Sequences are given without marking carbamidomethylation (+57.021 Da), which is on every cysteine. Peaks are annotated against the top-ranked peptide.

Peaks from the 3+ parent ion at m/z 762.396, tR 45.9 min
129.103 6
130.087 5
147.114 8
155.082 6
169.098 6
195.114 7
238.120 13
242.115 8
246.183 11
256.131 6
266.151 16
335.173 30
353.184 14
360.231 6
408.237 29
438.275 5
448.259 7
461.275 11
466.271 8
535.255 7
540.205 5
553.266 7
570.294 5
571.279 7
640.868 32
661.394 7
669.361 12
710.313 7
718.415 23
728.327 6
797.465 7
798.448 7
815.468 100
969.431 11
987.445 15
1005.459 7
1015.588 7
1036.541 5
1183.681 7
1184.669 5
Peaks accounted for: 815.47 y8, 640.87 y13++, 408.24 y8++, 718.42 y7, 266.15 int. PPA, 987.45 b12-H2O, 353.18 int. PPAS, 238.12 int. PAS-H2O, 461.28 y4, 246.18 y2, 466.27 int. PPASL, 147.11 y1, 242.12 int. PGS, 661.39 y6, 1005.46 b12, 798.45 y8-NH3, 797.47 y8-H2O, 195.11 int. PP, 1183.68 y12, 1015.59 y10, 129.10 y1-H2O, 155.08 int. PG, 728.33 b9-H2O, 169.10 int. PA, 256.13 int. PAS, 360.23 y3, 130.09 y1-NH3, 570.29 int. PGSLTN
Peptide call: GDGGSTTGLSATPPASLPGSLTNVK (confidence 0.90)
PTMs: none
Formula: C96H161N27O37
From protein: Serine/threonine-protein kinase B-raf (BRAF, P15056)
Protein positions: 390-414
Protein's organism: Homo sapiens
Observed mass: 2284.166 Da
Order not shown by the fragments: G1-T12, P14-A15, S16-L17, S20-L21

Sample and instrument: Sample from Homo sapiens. Digestion: trypsin. Fragmentation was carried out by HCD.